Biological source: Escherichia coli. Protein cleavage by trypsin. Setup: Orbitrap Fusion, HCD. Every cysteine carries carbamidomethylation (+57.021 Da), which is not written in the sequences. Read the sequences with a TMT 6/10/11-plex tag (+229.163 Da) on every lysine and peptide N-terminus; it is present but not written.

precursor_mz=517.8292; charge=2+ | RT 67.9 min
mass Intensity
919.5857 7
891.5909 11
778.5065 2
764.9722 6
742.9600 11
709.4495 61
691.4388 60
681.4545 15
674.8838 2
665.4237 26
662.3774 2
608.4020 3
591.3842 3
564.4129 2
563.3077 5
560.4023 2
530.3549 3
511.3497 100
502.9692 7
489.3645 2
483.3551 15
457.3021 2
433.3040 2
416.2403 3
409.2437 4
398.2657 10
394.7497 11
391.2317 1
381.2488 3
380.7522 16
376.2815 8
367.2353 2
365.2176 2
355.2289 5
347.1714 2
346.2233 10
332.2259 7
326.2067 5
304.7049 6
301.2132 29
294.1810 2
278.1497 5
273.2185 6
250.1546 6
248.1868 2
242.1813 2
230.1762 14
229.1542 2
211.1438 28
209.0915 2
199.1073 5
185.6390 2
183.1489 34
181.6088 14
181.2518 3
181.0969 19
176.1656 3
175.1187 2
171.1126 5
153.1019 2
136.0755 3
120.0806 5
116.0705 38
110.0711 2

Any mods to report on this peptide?
Negative.

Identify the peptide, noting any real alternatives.
APLPTPLP
Posterior probability: 0.98
Other contenders: none in contention

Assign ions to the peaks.
116.0705 [y1], 171.1126 [internal PT-CO], 181.0969 [internal PT-H2O], 199.1073 [internal PT], 211.1438 [y2-H2O], 229.1542 [y2], 273.2185 [a1], 301.2132 [b1], 326.2067 [y3], 398.2657 [b2], 409.2437 [y4-H2O], 483.3551 [a3], 511.3497 [b3], 608.4020 [b4], 681.4545 [a5], 691.4388 [b5-H2O], 709.4495 [b5], 891.5909 [a7], 919.5857 [b7]

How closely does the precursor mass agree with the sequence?
Compared with the calculated m/z (517.8260), the error amounts to +6.2 ppm.

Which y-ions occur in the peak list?
y1, y2 and y3.

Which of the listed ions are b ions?
b1, b2, b3, b4, b5 and b7.

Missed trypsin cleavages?
No.